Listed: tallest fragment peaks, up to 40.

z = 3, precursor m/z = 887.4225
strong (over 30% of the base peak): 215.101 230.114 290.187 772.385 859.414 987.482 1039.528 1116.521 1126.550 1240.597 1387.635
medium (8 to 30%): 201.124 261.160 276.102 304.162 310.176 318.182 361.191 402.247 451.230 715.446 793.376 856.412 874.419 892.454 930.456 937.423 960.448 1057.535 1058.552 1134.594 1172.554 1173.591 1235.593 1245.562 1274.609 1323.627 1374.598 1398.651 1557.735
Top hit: TQPVTFAEIAEVEEEGASPLEEER
How sure: 90%
Other contenders: none close
Chemical formula: C114H178N28O45; Monoisotopic mass: 2659.2501 Da; Backbone bonds with an ion: 10 of 23; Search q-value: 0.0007; Species: Danio rerio; Measured neutral mass: 2659.246 Da; Order not fixed by the main ion series: T1-Q2, P3-A10, E11-V12, P19-E22, E23-R24
Annotated peaks: y9 987.482 | y6 772.385 | y7 859.414 | y10 1116.521 | b2 230.114 | y12 1374.598 | y11 1245.562 | b8-H2O 856.412 | y2 304.162 | b10 1058.552 | y8 930.456 | internal VT 201.124

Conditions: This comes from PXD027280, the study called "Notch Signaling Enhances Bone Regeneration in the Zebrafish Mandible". Organism of origin: Danio rerio. The digest was prepared with trypsin. Tandem mass spectra were obtained on Q Exactive HF. Note that fragments of known charge are reported as if singly charged.